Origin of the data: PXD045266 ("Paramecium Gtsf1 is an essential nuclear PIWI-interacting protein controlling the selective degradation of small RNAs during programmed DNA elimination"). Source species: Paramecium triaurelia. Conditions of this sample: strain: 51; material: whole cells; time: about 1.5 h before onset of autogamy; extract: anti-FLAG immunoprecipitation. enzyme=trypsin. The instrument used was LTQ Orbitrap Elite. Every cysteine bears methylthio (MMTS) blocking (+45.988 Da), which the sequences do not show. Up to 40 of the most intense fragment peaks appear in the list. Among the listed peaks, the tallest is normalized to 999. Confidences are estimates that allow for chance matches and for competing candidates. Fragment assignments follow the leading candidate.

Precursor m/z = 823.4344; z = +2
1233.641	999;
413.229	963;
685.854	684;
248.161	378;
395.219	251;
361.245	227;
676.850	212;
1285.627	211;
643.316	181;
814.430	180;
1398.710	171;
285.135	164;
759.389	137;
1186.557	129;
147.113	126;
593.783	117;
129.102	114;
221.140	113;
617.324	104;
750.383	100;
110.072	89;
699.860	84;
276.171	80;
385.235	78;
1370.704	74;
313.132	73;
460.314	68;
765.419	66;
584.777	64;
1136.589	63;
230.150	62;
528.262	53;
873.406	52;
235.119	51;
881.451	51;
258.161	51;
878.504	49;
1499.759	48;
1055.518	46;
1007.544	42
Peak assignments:
147.113  y1
248.161  y2
361.245  y3
460.314  y4
765.419  y7
878.504  y8
1007.544  y9
1136.589  y10
1233.641  y11
617.324  y11 2+
1370.704  y12
685.854  y12 2+
759.389  y13 2+
276.171  b2
413.229  b3
881.451  b7
1055.518  b9
528.262  b9 2+
1186.557  b10
593.783  b10 2+
1285.627  b11
643.316  b11 2+
1398.710  b12
699.860  b12 2+
1499.759  b13
750.383  b13 2+
129.102  y1-H2O
230.150  y2-H2O
676.850  y12-H2O 2+
258.161  b2-H2O
395.219  b3-H2O
584.777  b10-H2O 2+
385.235  a3
814.430  precursor-H2O 2+
235.119  internal HP
285.135  internal FH
110.072  immonium H
Possible identities:
* KFHPEEISSMVLTK	99%
Calculated monoisotopic mass: 1644.8545 Da | Matched intensity: 96% | Stretches of unproven order: none